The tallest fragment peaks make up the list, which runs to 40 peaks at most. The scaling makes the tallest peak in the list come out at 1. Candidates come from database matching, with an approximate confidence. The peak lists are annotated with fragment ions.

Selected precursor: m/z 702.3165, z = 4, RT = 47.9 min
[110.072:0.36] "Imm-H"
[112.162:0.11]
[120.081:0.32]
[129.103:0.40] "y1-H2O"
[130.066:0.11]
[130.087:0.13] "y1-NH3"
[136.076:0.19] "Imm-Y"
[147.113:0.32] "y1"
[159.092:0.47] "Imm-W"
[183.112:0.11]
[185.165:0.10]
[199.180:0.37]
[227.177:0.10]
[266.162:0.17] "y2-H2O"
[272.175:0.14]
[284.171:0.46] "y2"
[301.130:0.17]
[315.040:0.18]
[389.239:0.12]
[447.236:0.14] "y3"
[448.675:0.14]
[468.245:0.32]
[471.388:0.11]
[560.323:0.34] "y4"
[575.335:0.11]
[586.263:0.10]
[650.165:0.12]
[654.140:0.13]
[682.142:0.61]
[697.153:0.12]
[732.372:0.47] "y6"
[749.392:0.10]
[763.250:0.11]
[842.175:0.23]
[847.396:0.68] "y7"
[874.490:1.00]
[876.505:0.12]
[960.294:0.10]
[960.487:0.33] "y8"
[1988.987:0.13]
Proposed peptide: [Carbamyl]-DEDRDDQTRC[Carbamidomethyl]NVWILDGDLYHK (good, 90%)
PTMs: carbamylation on the N-terminus and carbamidomethylation on C10
Molecular formula: C117H176N36O43S
Calculated mass: 2805.2413 Da
Precursor mass error: -1.6 ppm
Share of listed intensity explained: 45%
Source protein: Cytoplasmic dynein 1 light intermediate chain 1 (DYNC1LI1, Q9Y6G9)
Position in protein: 108-129

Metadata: Sampled organism(s): Homo sapiens. Method used for fragmentation: HCD.